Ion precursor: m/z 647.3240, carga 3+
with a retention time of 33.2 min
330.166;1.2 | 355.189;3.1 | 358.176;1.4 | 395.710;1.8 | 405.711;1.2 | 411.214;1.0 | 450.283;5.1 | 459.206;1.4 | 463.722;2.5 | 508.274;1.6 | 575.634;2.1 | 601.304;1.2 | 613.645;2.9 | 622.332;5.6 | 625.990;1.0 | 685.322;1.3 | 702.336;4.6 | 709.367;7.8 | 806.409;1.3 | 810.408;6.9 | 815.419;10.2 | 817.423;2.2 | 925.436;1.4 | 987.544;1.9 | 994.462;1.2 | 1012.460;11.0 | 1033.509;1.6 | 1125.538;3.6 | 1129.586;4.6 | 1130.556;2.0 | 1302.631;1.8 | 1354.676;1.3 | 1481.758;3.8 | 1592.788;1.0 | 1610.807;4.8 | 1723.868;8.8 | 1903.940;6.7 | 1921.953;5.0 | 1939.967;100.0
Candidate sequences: {"QGMLKEQISMMKEQMK": "toss-up"}
Fragment ions: y7 925.436, y8 1012.460, y9 1125.538, b7 815.419, b9++ 508.274, y8-H2O 994.462, precursor 1939.967

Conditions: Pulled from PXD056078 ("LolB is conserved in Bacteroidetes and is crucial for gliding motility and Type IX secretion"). This sample is of Flavobacterium johnsoniae origin. Digestion enzyme: trypsin. The instrument used was timsTOF Pro.